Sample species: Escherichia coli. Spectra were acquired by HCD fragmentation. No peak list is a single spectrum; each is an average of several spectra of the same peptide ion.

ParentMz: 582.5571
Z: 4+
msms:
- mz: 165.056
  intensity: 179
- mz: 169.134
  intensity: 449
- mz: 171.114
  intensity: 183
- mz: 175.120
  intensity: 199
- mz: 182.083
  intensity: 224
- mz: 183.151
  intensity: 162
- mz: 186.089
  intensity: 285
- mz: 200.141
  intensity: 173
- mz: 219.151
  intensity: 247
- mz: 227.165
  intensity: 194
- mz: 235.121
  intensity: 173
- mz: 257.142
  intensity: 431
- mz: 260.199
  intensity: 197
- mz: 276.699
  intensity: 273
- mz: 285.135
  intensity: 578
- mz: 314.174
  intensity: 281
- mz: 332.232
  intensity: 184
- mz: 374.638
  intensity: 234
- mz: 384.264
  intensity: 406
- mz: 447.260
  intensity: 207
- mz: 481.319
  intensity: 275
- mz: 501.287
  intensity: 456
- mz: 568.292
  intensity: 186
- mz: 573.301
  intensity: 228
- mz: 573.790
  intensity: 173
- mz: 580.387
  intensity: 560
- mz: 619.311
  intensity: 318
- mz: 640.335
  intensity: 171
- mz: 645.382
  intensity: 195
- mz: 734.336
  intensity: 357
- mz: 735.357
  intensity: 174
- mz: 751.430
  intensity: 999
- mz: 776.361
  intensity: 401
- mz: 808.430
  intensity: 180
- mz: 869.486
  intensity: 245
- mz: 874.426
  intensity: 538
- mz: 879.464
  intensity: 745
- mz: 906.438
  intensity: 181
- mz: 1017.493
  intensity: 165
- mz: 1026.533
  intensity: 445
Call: ALKAPVPVYAHVSM[+15.9949]IN[+0.9840]GDDGKK
Confidence: strong
Other candidates: none close
Modified residues: oxidation on M14 and deamidation on N16 | Formula: C103H167N27O32S | Calculated monoisotopic mass: 2326.1991 Da | Backbone bonds with an ion: 8 of 21 | Organism: Escherichia coli | Order taken from the database: A1-A4, P7-V8, Y9-I15, G17-D18, G20-K22
Fragment ions: 332.23 = y3, 447.26 = y4, 619.31 = y6, 734.34 = y7, 776.36 = y14^2+, 874.43 = y16^2+, 384.26 = b4, 481.32 = b5, 580.39 = b6, 1017.49 = y10-CH4SO, 568.29 = int(PVYAH)